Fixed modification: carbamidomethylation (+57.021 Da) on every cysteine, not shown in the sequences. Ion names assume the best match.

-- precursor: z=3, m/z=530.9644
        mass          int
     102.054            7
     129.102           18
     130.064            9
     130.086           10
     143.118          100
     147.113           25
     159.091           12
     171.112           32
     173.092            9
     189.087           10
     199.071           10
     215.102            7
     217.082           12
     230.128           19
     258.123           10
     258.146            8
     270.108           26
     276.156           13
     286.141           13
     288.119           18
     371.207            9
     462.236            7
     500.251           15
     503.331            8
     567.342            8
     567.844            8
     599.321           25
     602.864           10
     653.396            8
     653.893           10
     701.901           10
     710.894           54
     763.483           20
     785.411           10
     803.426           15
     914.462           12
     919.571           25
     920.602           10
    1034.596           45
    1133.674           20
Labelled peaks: {"y1-H2O+": 129.102, "y1-NH3+": 130.086, "a2+": 143.118, "y1+": 147.113, "b2+": 171.112, "internal-TA": 173.092, "internal-DT-CO": 189.087, "internal-DT-H2O": 199.071, "internal-VD": 215.102, "internal-DT": 217.082, "a3+": 258.146, "internal-DTA-H2O": 270.108, "b3+": 286.141, "internal-DTA": 288.119, "y4+": 503.331, "y10++": 567.342, "y10++ iso1": 567.844, "y11++": 602.864, "y13-H2O++": 701.901, "y13++": 710.894, "y6+": 763.483, "y8+": 919.571, "y9+": 1034.596, "y10+": 1133.674}
Hits: {"AVDTAVDGVFIRSLK": 0.99}
Chemical formula: C71H119N19O22; Theoretical neutral mass: 1589.8777 Da; Share of listed intensity explained: 73%; Cleavages seen: 9 of 14; Protein's organism: Homo sapiens; Order not shown by the fragments: A1-V2, G8-V9, F10-I11, R12-L14

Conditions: Taxonomy: Homo sapiens. Fragmented using HCD.